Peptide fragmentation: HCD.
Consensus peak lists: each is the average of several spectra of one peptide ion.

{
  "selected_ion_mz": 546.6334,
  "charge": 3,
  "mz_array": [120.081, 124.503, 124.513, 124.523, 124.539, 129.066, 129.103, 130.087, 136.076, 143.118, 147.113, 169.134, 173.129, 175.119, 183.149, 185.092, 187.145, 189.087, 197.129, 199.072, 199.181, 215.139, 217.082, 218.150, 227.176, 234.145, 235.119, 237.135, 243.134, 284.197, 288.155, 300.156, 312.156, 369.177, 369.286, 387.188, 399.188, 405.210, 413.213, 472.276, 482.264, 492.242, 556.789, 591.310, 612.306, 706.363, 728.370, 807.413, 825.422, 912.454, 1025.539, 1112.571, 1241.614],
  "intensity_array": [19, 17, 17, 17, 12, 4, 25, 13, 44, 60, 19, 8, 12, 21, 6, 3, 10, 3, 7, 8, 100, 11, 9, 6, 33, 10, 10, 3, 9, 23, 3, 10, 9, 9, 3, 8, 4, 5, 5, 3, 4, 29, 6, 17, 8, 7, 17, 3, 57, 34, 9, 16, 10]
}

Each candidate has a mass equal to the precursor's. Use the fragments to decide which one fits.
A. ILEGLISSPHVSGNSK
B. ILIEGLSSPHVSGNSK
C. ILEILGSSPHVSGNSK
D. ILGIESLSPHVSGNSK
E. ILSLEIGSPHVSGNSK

The peptide is ILGIESLSPHVSGNSK (D). Matched fragment ions of the b and y series: 13 for A, 13 for B, 11 for C, 16 for D and 11 for E.

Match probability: 99%
Ion assignments: y1-H2O (129.103), y1-NH3 (130.087), y1 (147.113), internal SP (185.092), internal ES-CO (189.087), internal ES-H2O (199.072), a2 (199.181), internal IE-CO (215.139), internal ES (217.082), b2 (227.176), y2 (234.145), internal PH (235.119), internal HV (237.135), internal IE (243.134), b3 (284.197), internal SLS (288.155), internal GIE (300.156), internal GIES (387.188), y4 (405.210), y8++ (413.213), y5 (492.242), y11++ (556.789), y6 (591.310), y12-H2O++ (612.306), y14++ (706.363), y7 (728.370), y8-H2O (807.413), y8 (825.422), y9 (912.454), y10 (1025.539), y11 (1112.571), y12 (1241.614)